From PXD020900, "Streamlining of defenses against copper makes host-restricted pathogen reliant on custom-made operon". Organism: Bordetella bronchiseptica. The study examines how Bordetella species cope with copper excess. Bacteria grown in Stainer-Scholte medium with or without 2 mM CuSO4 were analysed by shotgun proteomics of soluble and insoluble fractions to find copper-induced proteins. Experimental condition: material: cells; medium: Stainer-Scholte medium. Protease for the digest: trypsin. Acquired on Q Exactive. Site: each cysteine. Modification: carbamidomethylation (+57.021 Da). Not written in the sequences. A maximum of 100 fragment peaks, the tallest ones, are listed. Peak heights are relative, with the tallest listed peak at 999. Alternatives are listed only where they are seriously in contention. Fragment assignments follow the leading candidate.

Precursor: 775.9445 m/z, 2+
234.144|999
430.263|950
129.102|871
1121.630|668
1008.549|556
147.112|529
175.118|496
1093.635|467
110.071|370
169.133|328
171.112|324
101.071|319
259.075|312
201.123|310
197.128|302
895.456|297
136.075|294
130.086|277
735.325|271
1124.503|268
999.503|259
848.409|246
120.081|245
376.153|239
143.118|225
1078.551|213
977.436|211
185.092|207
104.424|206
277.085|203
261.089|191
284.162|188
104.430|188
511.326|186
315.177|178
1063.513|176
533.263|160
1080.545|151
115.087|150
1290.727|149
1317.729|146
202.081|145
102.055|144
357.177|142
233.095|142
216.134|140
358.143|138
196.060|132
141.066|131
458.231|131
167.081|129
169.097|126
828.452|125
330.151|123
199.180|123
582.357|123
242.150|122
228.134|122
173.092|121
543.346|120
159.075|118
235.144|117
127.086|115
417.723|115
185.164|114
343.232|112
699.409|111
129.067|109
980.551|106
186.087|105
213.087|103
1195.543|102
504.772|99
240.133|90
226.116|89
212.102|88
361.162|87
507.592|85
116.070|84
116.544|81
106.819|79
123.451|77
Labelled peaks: 147.112 = y1 | 234.144 = y2 | 430.263 = y4 | 543.346 = y5 | 159.075 = b2 | 315.177 = b3 | 895.456 = b9 | 1008.549 = b10 | 504.772 = b10^2 | 1121.630 = b11 | 1317.729 = b13 | 129.102 = y1-H2O | 130.086 = y1-NH3 | 216.134 = y2-H2O | 141.066 = b2-H2O | 980.551 = a10 | 1093.635 = a11 | 102.055 = immonium E
Sequence: SARPPESVALLPVSK
Reliability: 90%
Mods: none | Precursor error: -5.4 ppm | Intensity explained: 38% | Bonds covered: 7 of 14 | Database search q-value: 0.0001 | Protein's organism: Bordetella bronchiseptica | Observed mass: 1549.874 Da | Order not shown by the fragments: S1-A2, P4-A9, P12-V13
Probably co-isolated: VEQAFELSDASAER [z=2] - 175.118 = y1 | 357.177 = b3 | 533.263 = y5 | 735.325 = y7 | 848.409 = y8